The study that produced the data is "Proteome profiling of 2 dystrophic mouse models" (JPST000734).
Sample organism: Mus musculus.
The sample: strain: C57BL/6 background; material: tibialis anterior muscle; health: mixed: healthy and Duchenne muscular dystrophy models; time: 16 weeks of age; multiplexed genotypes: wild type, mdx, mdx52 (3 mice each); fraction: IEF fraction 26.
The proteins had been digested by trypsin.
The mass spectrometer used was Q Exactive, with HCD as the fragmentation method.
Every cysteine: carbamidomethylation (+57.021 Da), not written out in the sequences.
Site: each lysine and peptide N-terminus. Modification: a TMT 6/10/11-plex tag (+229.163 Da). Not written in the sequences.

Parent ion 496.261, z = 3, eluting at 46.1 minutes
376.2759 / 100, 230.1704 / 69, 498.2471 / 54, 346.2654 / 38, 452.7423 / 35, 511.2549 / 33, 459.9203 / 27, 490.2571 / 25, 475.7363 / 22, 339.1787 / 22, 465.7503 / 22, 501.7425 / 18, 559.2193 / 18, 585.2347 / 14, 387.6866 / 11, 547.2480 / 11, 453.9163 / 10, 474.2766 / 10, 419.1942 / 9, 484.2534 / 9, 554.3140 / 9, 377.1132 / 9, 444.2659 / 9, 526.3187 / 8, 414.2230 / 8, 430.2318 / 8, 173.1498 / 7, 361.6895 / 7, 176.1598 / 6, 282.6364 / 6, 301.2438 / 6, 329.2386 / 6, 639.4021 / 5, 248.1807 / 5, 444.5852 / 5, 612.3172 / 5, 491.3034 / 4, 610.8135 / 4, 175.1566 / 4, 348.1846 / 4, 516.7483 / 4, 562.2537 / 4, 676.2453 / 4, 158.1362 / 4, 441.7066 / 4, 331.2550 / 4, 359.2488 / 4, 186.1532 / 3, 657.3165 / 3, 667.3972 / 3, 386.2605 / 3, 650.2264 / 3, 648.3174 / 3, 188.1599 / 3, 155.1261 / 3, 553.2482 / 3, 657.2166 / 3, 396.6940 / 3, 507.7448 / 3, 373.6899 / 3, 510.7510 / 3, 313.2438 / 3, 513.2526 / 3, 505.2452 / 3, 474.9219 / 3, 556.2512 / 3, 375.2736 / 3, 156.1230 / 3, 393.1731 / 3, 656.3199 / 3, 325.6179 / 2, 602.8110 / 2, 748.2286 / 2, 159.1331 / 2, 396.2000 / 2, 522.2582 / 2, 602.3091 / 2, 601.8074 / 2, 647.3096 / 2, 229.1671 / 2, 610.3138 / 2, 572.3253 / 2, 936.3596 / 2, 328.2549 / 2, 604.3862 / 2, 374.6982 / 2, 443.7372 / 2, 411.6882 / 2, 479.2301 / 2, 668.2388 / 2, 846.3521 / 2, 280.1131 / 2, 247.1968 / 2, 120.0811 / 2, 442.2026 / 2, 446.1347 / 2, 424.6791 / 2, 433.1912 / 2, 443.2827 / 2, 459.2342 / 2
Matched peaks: nothing assigned
ID: none found